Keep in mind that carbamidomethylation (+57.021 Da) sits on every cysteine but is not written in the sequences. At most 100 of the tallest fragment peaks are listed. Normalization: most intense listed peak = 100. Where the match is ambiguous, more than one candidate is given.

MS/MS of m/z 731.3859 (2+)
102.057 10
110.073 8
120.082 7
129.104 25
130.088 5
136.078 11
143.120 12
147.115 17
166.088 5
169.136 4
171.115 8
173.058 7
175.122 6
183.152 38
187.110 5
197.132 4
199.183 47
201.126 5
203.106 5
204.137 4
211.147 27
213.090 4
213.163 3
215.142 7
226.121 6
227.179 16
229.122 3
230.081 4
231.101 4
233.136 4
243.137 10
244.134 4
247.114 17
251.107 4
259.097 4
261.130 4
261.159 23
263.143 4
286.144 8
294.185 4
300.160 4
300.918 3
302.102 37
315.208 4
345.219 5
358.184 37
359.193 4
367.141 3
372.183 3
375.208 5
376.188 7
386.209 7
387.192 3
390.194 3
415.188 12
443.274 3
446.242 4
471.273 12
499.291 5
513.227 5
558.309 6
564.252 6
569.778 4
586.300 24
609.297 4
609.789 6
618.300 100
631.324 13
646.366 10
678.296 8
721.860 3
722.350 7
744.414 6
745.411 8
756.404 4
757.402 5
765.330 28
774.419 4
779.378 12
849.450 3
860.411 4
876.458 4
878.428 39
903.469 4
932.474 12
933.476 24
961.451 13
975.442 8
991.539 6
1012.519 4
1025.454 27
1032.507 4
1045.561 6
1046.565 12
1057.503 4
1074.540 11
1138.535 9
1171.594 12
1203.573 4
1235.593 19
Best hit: LIPLM[+15.9949]ISNGMDNK, confident, 99%
Modified residues: oxidation on M5 | Monoisotopic mass: 1460.7367 Da | Error: +14.0 ppm | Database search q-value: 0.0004 | From protein: dTDP-glucose 4,6-dehydratase (rfbB, A0AAW9K6B7) | Residues: 190-202 | Species: Carnobacterium maltaromaticum | Observed mass: 1460.757 Da | Order taken from the database: M5-I6, G9-M10
Marked peaks: y1-H2O at 129.104, y1-NH3 at 130.088, y1 at 147.115, a2 at 199.183, b2 at 227.179, y2-NH3 at 244.134, y2 at 261.159, internal-PLM[+15.9949] at 358.184, y3 at 376.188, internal-IPLM[+15.9949] at 471.273, y9²⁺ at 513.227, y5 at 564.252, y10²⁺ at 569.778, y11-CH4SO²⁺ at 586.300, y11-H2O²⁺ at 609.297, y11-NH3²⁺ at 609.789, y11²⁺ at 618.300, y6 at 678.296, y7 at 765.330, y8-H2O at 860.411, y9-CH4SO at 961.451, y9 at 1025.454, y10-CH4SO at 1074.540, y10 at 1138.535, y11-CH4SO at 1171.594, y11 at 1235.593
Another precursor seems to contribute: DGEILGMIGQNGAGK, charge 2, m/z 730.38; its peaks: b2 at 173.058, y2 at 204.137, b3 at 302.102, b4 at 415.188, y5 at 446.242, y7 at 631.324, y8 at 744.414, y10 at 932.474, y11 at 1045.561

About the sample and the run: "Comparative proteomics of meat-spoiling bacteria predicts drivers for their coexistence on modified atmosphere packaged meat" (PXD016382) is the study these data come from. Digestion protease: trypsin. MS/MS on Q Exactive HF-X, fragmentation by HCD.